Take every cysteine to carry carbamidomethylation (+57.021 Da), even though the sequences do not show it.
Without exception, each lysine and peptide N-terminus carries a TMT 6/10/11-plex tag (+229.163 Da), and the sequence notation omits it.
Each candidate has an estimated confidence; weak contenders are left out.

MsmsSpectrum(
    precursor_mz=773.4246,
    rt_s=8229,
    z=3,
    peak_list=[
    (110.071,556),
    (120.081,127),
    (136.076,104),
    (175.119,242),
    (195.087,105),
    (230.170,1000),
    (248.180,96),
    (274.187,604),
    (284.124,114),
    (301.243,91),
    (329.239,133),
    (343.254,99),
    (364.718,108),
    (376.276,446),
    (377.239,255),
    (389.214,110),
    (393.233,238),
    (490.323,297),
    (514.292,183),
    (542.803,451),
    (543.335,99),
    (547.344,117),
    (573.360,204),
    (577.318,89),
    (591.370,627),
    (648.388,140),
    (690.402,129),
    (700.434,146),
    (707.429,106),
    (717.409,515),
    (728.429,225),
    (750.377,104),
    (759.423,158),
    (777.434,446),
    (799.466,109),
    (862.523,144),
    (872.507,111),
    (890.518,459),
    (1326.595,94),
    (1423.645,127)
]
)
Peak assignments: 110.071 H immonium, 120.081 F immonium, 136.076 Y immonium, 195.087 internal-HG, 230.170 whole tag, 376.276 y1+, 393.233 b1+, 514.292 b7++, 542.803 b8++, 573.360 y4-H2O+, 577.318 b3+, 591.370 y4+, 648.388 y5+, 690.402 b4+, 717.409 y6+, 759.423 b5-H2O+, 777.434 b5+, 862.523 a6+, 872.507 b6-H2O+, 890.518 b6+
Peptide: YPSLSLHGIEGAFS[-18.0106]GSGAK (confidence 0.85)
Elemental formula: C100[13C]8H166N24[15N]2O30
Calculated mass: 2317.2472 Da
Precursor error: +2.0 ppm
Matched intensity: 66%
Bonds covered: 11 of 18
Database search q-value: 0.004
Neutral mass: 2317.252 Da

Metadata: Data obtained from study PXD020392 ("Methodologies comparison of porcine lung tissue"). The sample was sourced from Sus scrofa domesticus. The study compares lung proteomes of control pigs and pigs that breathed hydrogen sulfide, using this as a test case for MS2, SPS-MS3 and real-time-search MS3 acquisition of TMT-labelled peptides. All conditions are pooled in one TMT 11-plex, so each run holds a mix of control and H2S samples and differs only in acquisition method. Recorded for this sample: material: lung tissue; tmt mix: control and hydrogen sulfide inhalation lung samples; fraction: fraction 4. Digest: trypsin. Acquisition: HCD on Orbitrap Fusion Lumos.